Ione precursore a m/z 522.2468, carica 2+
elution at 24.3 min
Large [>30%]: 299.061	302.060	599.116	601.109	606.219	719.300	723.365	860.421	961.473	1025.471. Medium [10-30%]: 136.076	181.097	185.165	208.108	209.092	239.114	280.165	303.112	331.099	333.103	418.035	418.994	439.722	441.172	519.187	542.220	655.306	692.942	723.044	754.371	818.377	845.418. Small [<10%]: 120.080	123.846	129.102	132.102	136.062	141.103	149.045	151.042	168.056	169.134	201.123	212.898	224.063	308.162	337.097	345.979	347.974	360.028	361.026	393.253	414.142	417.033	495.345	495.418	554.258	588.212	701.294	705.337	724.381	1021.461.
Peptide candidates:
#1 QPVLSSEHM(ox) (prob. 99%)
Elemental formula: C43H70N12O16S
Intensity explained: 39%
From protein: Dolichyl-diphosphooligosaccharide--protein glycosyltransferase subunit STT3A (STT3A, P46977)
Species: Homo sapiens
Precursor neutral mass: 1042.479 Da
Stretches of unproven order: Q1-P2, S6-E7
Ion assignments: 606.219 is y(5); 719.300 is y(6); 723.365 is b(7)-H2O; 860.421 is b(8)-H2O; 303.112 is y(2); 542.220 is y(5)-CH4SO; 519.187 is y(4); 655.306 is y(6)-CH4SO; 209.092 is b(2)-NH3; 208.108 is b(2)-H2O; 818.377 is y(7); 754.371 is y(7)-CH4SO; 441.172 is internal SSEH; 439.722 is b(8)++; 239.114 is y(2)-CH4SO; 308.162 is b(3)-NH3; 701.294 is y(6)-H2O; 588.212 is y(5)-H2O; 414.142 is y(3)-H2O

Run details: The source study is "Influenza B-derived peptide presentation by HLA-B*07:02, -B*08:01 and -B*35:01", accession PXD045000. Biological source: Homo sapiens. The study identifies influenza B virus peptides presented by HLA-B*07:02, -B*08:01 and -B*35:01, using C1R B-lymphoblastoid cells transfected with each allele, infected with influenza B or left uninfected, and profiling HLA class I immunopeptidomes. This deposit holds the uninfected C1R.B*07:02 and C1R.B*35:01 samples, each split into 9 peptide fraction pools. Sample conditions: strain: C1R.B*35:01; material: B-lymphoblastoid cells; genotype: transfected with HLA-B*35:01; treatment: uninfected; extract: HLA class I peptides immunopurified with W6/32 antibody; fraction: pool 2. Digestion enzyme: none used. Spectra from Q Exactive.